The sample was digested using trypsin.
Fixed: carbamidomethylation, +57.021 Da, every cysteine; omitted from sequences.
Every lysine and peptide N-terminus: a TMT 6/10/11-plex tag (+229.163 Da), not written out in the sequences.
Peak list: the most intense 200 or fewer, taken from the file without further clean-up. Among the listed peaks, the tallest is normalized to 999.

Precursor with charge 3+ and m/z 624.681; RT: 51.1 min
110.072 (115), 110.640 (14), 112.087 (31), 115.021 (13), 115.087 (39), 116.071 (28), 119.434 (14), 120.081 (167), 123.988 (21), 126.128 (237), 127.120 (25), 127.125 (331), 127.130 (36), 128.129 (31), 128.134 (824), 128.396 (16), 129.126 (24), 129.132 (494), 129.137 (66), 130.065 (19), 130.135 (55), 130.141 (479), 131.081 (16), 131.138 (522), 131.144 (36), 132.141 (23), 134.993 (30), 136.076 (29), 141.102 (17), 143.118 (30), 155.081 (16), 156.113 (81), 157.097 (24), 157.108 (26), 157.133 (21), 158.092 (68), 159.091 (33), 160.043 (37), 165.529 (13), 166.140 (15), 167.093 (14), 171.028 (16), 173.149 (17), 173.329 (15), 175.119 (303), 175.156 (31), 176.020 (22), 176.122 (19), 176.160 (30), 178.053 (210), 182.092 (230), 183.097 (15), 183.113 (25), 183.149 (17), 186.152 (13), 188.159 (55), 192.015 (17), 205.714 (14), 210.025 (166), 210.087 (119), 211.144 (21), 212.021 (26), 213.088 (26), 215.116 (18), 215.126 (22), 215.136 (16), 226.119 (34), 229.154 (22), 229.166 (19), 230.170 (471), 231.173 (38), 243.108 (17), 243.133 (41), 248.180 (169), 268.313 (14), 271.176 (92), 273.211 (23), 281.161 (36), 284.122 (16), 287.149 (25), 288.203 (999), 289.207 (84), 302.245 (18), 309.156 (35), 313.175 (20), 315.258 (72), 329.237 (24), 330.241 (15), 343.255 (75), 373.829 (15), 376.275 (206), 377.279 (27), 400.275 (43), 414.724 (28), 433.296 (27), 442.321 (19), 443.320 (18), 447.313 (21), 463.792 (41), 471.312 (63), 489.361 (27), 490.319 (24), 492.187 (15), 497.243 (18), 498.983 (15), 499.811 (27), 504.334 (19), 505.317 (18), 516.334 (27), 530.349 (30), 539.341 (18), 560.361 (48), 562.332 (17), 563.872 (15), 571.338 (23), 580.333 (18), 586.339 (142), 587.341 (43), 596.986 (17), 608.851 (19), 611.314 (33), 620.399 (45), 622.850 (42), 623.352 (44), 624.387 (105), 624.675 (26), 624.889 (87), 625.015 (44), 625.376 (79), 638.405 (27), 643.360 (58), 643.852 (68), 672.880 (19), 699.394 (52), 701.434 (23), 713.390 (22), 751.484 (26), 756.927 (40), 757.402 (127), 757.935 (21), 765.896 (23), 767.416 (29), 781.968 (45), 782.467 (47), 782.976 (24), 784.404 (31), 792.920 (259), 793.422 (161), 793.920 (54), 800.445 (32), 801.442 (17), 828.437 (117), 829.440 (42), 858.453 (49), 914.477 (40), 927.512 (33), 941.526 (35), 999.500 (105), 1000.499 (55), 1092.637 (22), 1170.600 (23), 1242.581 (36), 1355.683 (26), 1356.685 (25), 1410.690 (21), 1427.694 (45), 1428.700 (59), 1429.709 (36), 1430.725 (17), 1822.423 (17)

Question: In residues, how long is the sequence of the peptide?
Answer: 15 residues long.

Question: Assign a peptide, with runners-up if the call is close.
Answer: LGADGNALFRQPDLR
Certainty: 99%
Alternatives: -

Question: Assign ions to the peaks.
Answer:
  112.087 R-NH3 immonium
  120.081 F immonium
  126.128 tag reporter
  127.120 tag reporter
  127.125 tag reporter
  127.130 tag reporter
  128.129 tag reporter
  128.134 tag reporter
  129.126 tag reporter
  129.132 tag reporter
  129.137 tag reporter
  130.135 tag reporter
  130.141 tag reporter
  131.138 tag reporter
  131.144 tag reporter
  132.141 tag reporter M+1
  157.108 y1-H2O
  158.092 y1-NH3
  175.119 y1
  176.122 y1 M+1
  213.088 int(PD)
  226.119 int(QP)
  230.170 tag ion
  231.173 tag ion M+1
  243.108 int(GNA)
  271.176 y2-NH3
  288.203 y2
  289.207 y2 M+1
  315.258 a1
  343.255 b1
  400.275 b2
  471.312 b3
  497.243 int(RQPD)
  586.339 b4
  587.341 b4 M+1
  611.314 y5-NH3
  622.850 b10²⁺
  623.352 b10²⁺ M+1
  643.360 b5
  643.852 y11²⁺
  757.402 b6
  767.416 y6-NH3
  784.404 b13-NH3²⁺
  792.920 b13²⁺
  793.422 b13²⁺ M+1
  793.920 b13²⁺ M+2
  800.445 a7
  801.442 a7 M+1
  828.437 b7
  829.440 b7 M+1
  914.477 y7-NH3
  941.526 b8

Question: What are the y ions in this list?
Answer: y1, y2 and y11.

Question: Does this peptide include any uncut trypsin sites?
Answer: Yes, 1; the enzyme did not cut after R10.